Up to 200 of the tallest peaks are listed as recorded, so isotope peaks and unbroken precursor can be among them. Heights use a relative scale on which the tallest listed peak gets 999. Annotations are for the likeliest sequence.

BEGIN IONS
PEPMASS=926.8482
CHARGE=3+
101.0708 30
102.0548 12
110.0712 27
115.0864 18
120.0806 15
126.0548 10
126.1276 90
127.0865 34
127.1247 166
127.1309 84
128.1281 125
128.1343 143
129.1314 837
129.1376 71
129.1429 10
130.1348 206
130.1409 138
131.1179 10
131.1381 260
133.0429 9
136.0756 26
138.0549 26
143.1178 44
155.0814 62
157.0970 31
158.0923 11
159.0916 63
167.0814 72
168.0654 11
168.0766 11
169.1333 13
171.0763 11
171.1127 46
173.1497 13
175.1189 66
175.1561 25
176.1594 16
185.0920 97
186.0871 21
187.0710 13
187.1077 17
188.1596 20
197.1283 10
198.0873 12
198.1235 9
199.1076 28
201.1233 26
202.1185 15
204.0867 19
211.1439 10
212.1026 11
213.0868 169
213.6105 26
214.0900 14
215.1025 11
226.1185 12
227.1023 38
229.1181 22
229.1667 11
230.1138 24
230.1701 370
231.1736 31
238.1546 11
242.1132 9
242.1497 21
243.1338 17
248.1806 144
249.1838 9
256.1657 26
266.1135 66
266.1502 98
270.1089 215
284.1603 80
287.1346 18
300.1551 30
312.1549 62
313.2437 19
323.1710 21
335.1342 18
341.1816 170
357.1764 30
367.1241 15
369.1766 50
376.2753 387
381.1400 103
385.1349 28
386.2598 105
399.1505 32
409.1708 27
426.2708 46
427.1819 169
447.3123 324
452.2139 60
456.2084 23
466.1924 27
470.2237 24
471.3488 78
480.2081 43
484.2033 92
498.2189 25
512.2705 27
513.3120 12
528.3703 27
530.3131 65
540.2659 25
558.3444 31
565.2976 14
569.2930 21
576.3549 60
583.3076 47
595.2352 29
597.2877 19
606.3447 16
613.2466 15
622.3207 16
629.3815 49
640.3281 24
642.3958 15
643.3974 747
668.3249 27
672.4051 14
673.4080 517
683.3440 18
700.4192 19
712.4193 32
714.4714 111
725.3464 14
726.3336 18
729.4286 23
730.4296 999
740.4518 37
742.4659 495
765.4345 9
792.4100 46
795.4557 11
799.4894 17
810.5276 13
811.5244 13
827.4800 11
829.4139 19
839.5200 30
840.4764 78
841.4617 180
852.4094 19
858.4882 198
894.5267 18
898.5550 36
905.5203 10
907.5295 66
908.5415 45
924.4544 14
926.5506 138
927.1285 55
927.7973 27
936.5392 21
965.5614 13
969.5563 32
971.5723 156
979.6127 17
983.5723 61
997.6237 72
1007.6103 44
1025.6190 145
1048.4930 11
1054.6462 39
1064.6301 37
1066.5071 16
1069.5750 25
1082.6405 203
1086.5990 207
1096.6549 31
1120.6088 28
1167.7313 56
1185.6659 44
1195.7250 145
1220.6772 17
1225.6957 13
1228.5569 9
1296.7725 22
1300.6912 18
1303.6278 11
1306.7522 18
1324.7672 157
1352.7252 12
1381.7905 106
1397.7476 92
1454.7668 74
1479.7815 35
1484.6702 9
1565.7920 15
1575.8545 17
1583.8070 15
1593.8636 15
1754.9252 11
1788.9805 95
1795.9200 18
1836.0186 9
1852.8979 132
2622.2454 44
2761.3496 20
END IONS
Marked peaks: 376.2753 [y1], 447.3123 [y2], 576.3549 [y3], 673.4080 [y4], 730.4296 [y5], 858.4882 [y6], 971.5723 [y7], 1086.5990 [y8], 1185.6659 [y9], 1300.6912 [y10], 1397.7476 [y11], 1454.7668 [y12], 1583.8070 [y13], 792.4100 [y13 2+], 471.3488 [b2], 528.3703 [b3], 643.3974 [b4], 742.4659 [b5], 839.5200 [b6], 1025.6190 [b8], 513.3120 [b8 2+], 1082.6405 [b9], 1195.7250 [b10], 1324.7672 [b11], 1381.7905 [b12], 1593.8636 [b14], 558.3444 [y3-H2O], 712.4193 [y5-H2O], 840.4764 [y6-H2O], 841.4617 [y6-NH3], 1069.5750 [y8-NH3], 1565.7920 [y13-H2O], 1007.6103 [b8-H2O], 1064.6301 [b9-H2O], 1306.7522 [b11-H2O], 1575.8545 [b14-H2O], 714.4714 [a5], 811.5244 [a6], 997.6237 [a8], 1054.6462 [a9], 1167.7313 [a10], 1296.7725 [a11], 127.0865 [internal GP-CO], 143.1178 [internal GL-CO], 155.0814 [internal GP], 157.0970 [internal VG], 158.0923 [internal QG-CO], 167.0814 [internal PS-H2O], 169.1333 [internal VP-CO], 171.1127 [internal GL], 185.0920 [internal PS], 186.0871 [internal QG], 187.0710 [internal EG], 187.1077 [internal SV], 197.1283 [internal VP], 199.1076 [internal PE-CO], 201.1233 [internal DL-CO], 213.0868 [internal PD], 215.1025 [internal DV], 227.1023 [internal PE], 229.1181 [internal DL], 242.1497 [internal LQ], 243.1338 [internal LE], 266.1502 [internal VPS-H2O], 270.1089 [internal GPD], 284.1603 [internal VPS], 300.1551 [internal GLE], 312.1549 [internal DVP], 341.1816 [internal PSVG], 357.1764 [internal DLQ], 369.1766 [internal GDVP], 399.1505 [internal EGPD], 427.1819 [internal PDVD], 530.3131 [internal K(+229.16)GD], 540.2659 [internal PDVDL], 583.3076 [internal PSVGLE], 629.3815 [internal K(+229.16)GDV], 668.3249 [internal PDVDLQ], 101.0708 [immonium Q], 102.0548 [immonium E], 230.1701 [tag ion], 126.1276 [tag reporter], 127.1247 [tag reporter], 127.1309 [tag reporter], 128.1281 [tag reporter], 128.1343 [tag reporter], 129.1314 [tag reporter], 129.1376 [tag reporter], 129.1429 [tag reporter], 130.1348 [tag reporter], 130.1409 [tag reporter], 131.1381 [tag reporter], 214.0900 [internal PD iso1], 231.1736 [tag ion iso1]
Best hit: IK(+229.16)GDVPSVGLEGPDVDLQGPEAK(+229.16) 99%
Mods: a TMT 6/10/11-plex tag on K2 and a TMT 6/10/11-plex tag on K23; Calculated monoisotopic mass: 2777.5217 Da; Precursor mass error: +0.4 ppm; Explained intensity: 78%; Cleavages seen: 20 of 22; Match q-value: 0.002; Species: Homo sapiens

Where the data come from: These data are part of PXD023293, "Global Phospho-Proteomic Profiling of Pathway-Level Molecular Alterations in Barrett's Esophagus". Material from Homo sapiens was analysed. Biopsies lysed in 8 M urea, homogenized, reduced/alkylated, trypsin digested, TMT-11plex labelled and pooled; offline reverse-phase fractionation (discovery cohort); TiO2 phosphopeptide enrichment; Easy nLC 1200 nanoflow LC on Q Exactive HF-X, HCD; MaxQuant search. Recorded for this sample: material: esophageal biopsy; multiplexed: Barrett's esophagus, paired adjacent normal and non-Barrett's control biopsies. The protease here was trypsin. Mass spectrometer: Q Exactive HF-X. Peaks come from MaxQuant's processed lists, in which most multiply charged fragments are given as 1+.